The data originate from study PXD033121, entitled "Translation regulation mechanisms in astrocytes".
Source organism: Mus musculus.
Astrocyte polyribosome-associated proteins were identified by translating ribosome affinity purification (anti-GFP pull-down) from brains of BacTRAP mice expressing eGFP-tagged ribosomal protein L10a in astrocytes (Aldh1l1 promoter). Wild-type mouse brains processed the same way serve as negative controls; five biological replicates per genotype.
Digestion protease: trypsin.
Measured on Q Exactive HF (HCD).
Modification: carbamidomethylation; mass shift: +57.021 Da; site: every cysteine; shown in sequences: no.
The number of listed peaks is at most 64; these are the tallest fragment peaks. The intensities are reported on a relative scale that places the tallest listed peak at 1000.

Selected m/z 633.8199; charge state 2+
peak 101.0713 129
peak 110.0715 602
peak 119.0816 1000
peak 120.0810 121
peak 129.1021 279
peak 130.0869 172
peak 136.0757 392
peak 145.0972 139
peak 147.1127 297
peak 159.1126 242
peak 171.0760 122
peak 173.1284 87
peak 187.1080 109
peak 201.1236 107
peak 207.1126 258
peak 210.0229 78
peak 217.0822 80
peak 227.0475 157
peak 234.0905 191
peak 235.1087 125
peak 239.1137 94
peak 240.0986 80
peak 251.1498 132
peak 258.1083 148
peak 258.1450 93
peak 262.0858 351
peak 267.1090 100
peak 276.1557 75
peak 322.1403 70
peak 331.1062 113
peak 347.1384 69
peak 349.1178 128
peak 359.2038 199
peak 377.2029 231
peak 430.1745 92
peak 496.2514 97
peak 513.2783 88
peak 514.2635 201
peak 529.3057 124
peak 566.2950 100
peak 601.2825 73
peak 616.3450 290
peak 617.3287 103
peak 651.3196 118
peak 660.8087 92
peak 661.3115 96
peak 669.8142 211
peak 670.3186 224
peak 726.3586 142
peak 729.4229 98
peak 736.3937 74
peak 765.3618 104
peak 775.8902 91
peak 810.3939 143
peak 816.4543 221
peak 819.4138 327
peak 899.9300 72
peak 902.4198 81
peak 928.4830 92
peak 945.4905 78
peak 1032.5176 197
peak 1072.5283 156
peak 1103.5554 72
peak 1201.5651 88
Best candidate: YASESISGIPSR
Confidence: firm, 99%
Also possible: nothing close
Chemical formula: C54H87N15O20
Theoretical neutral mass: 1265.6252 Da
Precursor error: +0.1 ppm
Explained intensity: 22%
Bonds covered: 8 of 11
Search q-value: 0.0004
Protein: Immunoglobulin kappa variable 5-48 (Igkv5-48, P01642)
Protein positions: 70-81
Neutral mass: 1265.625 Da
Residues whose order the peaks leave open: G8-I9, P10-R12
Fragment ions: y3 +PSR = 359.2038, y5 +GI = 529.3057, y6 +S = 616.3450, y7 +I = 729.4229, y8 +S = 816.4543, y9 +E = 945.4905, y10 +S = 1032.5176, y11 +A = 1103.5554, b2 +YA = 235.1087, b3 +S = 322.1403, y9-NH3 = 928.4830, a2 = 207.1126, int ISG = 258.1450, immonium Y = 136.0757